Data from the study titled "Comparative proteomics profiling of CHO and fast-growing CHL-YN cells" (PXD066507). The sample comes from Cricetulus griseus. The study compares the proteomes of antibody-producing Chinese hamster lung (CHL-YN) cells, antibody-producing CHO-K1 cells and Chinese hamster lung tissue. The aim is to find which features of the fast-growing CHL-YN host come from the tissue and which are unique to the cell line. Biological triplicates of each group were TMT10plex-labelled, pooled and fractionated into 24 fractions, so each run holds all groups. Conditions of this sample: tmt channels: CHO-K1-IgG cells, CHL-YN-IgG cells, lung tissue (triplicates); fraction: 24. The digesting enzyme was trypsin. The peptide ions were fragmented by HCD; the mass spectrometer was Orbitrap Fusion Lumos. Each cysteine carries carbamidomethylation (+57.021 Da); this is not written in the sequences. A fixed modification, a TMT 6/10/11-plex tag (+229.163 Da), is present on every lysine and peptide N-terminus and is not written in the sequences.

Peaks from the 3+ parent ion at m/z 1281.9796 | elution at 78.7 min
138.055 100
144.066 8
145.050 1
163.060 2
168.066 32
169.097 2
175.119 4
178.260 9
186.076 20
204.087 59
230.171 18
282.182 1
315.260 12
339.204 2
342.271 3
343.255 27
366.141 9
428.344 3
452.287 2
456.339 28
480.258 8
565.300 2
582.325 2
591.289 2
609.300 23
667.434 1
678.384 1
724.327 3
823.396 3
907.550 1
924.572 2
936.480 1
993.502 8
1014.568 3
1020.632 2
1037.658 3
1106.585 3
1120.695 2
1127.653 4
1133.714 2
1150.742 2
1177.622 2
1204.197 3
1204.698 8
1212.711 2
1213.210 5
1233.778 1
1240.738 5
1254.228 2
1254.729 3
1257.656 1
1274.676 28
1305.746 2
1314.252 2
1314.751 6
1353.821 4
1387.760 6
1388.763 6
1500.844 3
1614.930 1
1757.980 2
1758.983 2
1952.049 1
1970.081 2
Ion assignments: 175.119 y1 +R; 480.258 y4 +GTF; 609.300 y5 +E; 724.327 y6 +D; 823.396 y7 +V; 936.480 y8 +I; 993.502 y9 +G; 1106.585 y10 +I; 1177.622 y11 +A; 1274.676 y12 +P; 1387.760 y13 +L; 1500.844 y14 +L; 1757.980 y17 +GSL; 343.255 b1 +I; 456.339 b2 +L; 667.434 b4 +PN; 924.572 b7 +GSL; 1037.658 b8 +L; 1150.742 b9 +L; 591.289 y5-H2O; 1257.656 y12-NH3; 1952.049 y19-NH3; 907.550 b7-NH3; 1020.632 b8-NH3; 1133.714 b9-NH3; 315.260 a1; 428.344 a2; 138.055 HexNAc fragment oxonium; 144.066 HexNAc fragment oxonium; 168.066 HexNAc-2H2O oxonium; 186.076 HexNAc-H2O oxonium; 204.087 HexNAc oxonium; 366.141 HexHexNAc oxonium; 1212.711 Y0²⁺; 1314.252 Y1²⁺; 169.097 internal-PA; 282.182 internal-LPA; 339.204 internal-PAIG; 452.287 internal-PAIGI; 582.325 internal-PNGSLL; 230.171 cleaved tag; 1213.210 Y0²⁺ 13C; 1314.751 Y1²⁺ 13C; 1388.763 y13 13C; 1758.983 y17 13C
Ranked matches:
1. ILPN[+1419.5022]GSLLLPAIGIVDEGTFR 0.90
PTMs: an N-glycan of composition HexNAc3Hex5 on N4; Intensity explained: 89%; Measured neutral mass: 3842.917 Da